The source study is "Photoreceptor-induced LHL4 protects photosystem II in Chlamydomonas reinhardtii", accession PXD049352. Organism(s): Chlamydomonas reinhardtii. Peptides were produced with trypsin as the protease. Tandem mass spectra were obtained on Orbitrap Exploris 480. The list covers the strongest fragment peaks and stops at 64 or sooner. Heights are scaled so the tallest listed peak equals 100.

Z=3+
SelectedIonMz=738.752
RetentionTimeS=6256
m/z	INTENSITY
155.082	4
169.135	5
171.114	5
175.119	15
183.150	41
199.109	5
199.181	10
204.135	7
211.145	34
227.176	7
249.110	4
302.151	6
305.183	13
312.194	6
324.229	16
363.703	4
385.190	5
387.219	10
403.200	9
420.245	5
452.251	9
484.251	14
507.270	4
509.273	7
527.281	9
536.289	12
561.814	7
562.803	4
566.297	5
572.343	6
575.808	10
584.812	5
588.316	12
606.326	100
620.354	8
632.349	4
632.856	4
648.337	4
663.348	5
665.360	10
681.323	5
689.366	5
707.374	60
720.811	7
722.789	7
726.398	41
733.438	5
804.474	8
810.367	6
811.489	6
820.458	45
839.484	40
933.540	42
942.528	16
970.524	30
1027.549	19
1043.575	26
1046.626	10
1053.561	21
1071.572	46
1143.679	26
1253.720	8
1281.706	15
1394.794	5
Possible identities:
  VMRPLELMTPLLITPGFTGK - very strong
Modifications: none
Formula: C102H172N24O26S2
Calculated monoisotopic mass: 2213.2316 Da
Backbone bonds with an ion: 14 of 19
Observed mass: 2213.234 Da
Residues the ladder does not order: V1-R3, P4-E6, G19-K20
Fragment assignments: int. PG at 155.082; int. TP-CO at 171.114; int. PL-CO at 183.150; int. TP at 199.109; int. LL-CO at 199.181; y2 at 204.135; int. PL at 211.145; int. LL at 227.176; int. PGF at 302.151; y3 at 305.183; int. TPL at 312.194; int. PLL at 324.229; b6^2 at 363.703; b3 at 387.219; int. TPGF at 403.200; b7^2 at 420.245; y4 at 452.251; y5 at 509.273; b9-H2O^2 at 527.281; b9^2 at 536.289; y11^2 at 572.343; b10-H2O^2 at 575.808; b10^2 at 584.812; y6-H2O at 588.316; y6 at 606.326; b11-H2O^2 at 632.349; b11-H2O^2 M+1 at 632.856; y7-H2O at 689.366; y7 at 707.374; b6 at 726.398; a7 at 811.489; y8 at 820.458; b7 at 839.484; y9 at 933.540; a8 at 942.528; b8 at 970.524; a9 at 1043.575; y10 at 1046.626; b9-H2O at 1053.561; b9 at 1071.572; y11 at 1143.679; a11 at 1253.720; b11 at 1281.706; b12 at 1394.794